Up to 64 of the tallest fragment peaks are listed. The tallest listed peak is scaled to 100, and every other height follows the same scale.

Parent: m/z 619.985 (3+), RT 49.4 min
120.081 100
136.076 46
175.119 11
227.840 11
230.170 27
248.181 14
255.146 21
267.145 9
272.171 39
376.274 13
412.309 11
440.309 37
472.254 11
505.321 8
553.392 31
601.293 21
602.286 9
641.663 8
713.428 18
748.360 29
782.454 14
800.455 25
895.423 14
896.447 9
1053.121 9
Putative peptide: [+229.1629]-PLLC[+57.0215]SYFFEAEPR
Estimated confidence: very strong
Other candidates: none found
PTMs: a TMT 6/10/11-plex tag on the N-terminus and carbamidomethylation on C4; Molecular formula: C84[13C]4H129N18[15N]O23S; Calculated mass: 1856.9334 Da; Bonds covered: 10 of 12; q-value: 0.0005; Neutral mass: 1856.933 Da; Termini: one end was not made by the enzyme; Order taken from the database: P1-L2, A10-E11
Explained peaks:
| m/z | ion |
|---|---|
| 120.08 | imm F |
| 136.08 | imm Y |
| 175.12 | y1 |
| 230.17 | intact tag |
| 255.15 | y2-NH3 |
| 272.17 | y2 |
| 412.31 | a2 |
| 440.31 | b2 |
| 472.25 | y4 |
| 553.39 | b3 |
| 601.29 | y5 |
| 713.43 | b4 |
| 748.36 | y6 |
| 782.45 | b5-H2O |
| 800.46 | b5 |
| 895.42 | y7 |

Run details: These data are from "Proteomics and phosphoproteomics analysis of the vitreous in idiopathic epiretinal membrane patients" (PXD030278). The sample material stems from Homo sapiens. Cleavage enzyme: trypsin. Tandem mass spectra were obtained on Orbitrap Exploris 480 by means of HCD fragmentation.